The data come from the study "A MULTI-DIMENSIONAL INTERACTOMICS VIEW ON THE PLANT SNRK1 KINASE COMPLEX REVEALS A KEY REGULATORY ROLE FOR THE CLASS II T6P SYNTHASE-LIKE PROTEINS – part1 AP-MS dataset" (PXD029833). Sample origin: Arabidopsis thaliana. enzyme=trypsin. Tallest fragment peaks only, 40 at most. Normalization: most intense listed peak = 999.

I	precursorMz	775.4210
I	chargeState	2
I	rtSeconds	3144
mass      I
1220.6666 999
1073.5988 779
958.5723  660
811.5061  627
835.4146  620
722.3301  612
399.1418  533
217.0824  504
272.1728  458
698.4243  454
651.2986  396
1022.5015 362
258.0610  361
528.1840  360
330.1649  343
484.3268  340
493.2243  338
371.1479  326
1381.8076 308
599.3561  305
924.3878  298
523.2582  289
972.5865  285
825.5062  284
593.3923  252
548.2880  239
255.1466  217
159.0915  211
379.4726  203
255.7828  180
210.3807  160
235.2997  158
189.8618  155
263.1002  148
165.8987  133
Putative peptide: TDIFDFLVDIVPR - near certain, 99%
Elemental formula: C73H112N16O21 | Theoretical neutral mass: 1548.8188 Da | Error: +5.6 ppm | Bonds covered: 9 of 12 | Measured neutral mass: 1548.827 Da | Stretches of unproven order: T1-D2, I10-V11, P12-R13
Peak annotations: 217.08 b2, 255.15 y2-NH3, 272.17 y2, 330.16 b3, 484.33 y4, 523.26 IFDF internal, 599.36 y5, 698.42 y6, 811.51 y7, 958.57 y8, 1073.60 y9, 1220.67 y10